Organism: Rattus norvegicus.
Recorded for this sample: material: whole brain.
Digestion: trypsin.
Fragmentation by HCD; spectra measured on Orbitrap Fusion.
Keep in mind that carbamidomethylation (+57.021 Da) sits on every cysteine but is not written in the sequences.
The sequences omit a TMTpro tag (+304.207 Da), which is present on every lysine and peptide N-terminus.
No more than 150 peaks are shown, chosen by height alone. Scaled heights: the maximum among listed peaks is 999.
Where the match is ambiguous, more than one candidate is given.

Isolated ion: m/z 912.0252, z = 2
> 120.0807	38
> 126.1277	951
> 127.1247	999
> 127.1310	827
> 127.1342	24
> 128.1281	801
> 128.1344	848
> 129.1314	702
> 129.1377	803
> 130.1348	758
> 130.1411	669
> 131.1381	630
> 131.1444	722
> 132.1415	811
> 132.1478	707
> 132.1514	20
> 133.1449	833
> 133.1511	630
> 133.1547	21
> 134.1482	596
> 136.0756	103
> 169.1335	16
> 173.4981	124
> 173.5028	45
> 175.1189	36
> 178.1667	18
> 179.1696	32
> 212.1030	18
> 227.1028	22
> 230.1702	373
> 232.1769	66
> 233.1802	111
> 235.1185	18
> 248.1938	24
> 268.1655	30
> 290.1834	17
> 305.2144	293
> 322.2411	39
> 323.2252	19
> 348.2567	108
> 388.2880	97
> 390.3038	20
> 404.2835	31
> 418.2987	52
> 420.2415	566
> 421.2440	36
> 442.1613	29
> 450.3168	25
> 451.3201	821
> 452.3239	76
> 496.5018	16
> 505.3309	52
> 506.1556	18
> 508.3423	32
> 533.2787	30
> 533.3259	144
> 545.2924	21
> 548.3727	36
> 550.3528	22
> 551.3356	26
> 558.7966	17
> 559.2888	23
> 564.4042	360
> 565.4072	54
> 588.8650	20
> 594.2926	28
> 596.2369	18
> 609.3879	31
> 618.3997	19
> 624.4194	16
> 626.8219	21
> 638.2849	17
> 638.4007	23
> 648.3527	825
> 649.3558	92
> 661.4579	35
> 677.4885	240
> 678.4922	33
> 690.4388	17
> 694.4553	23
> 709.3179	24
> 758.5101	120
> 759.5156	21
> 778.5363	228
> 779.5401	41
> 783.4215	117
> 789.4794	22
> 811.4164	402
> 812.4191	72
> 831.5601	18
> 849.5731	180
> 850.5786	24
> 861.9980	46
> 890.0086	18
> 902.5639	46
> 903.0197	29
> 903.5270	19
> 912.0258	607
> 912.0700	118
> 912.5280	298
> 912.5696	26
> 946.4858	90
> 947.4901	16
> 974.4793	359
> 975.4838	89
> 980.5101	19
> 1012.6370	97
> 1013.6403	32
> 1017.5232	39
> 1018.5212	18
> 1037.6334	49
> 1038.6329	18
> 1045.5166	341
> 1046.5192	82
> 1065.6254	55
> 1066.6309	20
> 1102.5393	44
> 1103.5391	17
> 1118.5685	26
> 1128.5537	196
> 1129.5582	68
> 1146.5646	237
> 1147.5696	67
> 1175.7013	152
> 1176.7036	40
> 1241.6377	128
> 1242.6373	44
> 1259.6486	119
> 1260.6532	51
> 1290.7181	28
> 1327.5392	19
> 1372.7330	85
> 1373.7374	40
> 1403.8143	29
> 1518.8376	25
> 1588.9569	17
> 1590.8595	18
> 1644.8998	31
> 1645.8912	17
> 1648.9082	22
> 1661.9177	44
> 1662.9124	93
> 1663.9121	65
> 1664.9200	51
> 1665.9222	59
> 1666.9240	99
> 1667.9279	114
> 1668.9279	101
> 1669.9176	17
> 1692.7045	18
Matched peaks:
* 126.13 = reporter ion
* 127.12 = reporter ion
* 127.13 = reporter ion
* 127.13 = reporter ion
* 128.13 = reporter ion
* 128.13 = reporter ion
* 129.13 = reporter ion
* 129.14 = reporter ion
* 130.13 = reporter ion
* 130.14 = reporter ion
* 131.14 = reporter ion
* 131.14 = reporter ion
* 132.14 = reporter ion
* 132.15 = reporter ion
* 132.15 = reporter ion
* 133.14 = reporter ion
* 133.15 = reporter ion
* 133.15 = reporter ion
* 134.15 = reporter ion
* 136.08 = imm Y
* 305.21 = cleaved tag
* 420.24 = b1
* 421.24 = b1 iso1
* 442.16 = int DYY
* 451.32 = y1
* 452.32 = y1 iso1
* 505.33 = a2
* 533.33 = b2
* 564.40 = y2
* 565.41 = y2 iso1
* 648.35 = b3
* 649.36 = b3 iso1
* 677.49 = y3
* 678.49 = y3 iso1
* 778.54 = y4
* 779.54 = y4 iso1
* 783.42 = a4
* 811.42 = b4
* 812.42 = b4 iso1
* 831.56 = y5-H2O
* 849.57 = y5
* 850.58 = y5 iso1
* 903.02 = parent-H2O++
* 903.53 = parent-H2O++ iso1
* 912.03 = parent++
* 912.53 = parent++ iso1
* 946.49 = a5
* 947.49 = a5 iso1
* 974.48 = b5
* 975.48 = b5 iso1
* 1012.64 = y6
* 1013.64 = y6 iso1
* 1017.52 = a6
* 1018.52 = a6 iso1
* 1045.52 = b6
* 1046.52 = b6 iso1
* 1118.57 = a7
* 1128.55 = b7-H2O
* 1129.56 = b7-H2O iso1
* 1146.56 = b7
* 1147.57 = b7 iso1
* 1175.70 = y7
* 1176.70 = y7 iso1
* 1241.64 = b8-H2O
* 1242.64 = b8-H2O iso1
* 1259.65 = b8
* 1260.65 = b8 iso1
* 1290.72 = y8
* 1372.73 = b9
* 1373.74 = b9 iso1
* 1403.81 = y9
ID: DLDYYATLLK
Reliability: 0.99
Monoisotopic mass: 1822.0373 Da; Error: -0.8 ppm; Explained intensity: 86%; Backbone bonds with an ion: 9 of 9; Protein: AP-1 complex subunit beta-1 (Ap1b1, P52303); Residues: 273-282; Residues whose order the peaks leave open: none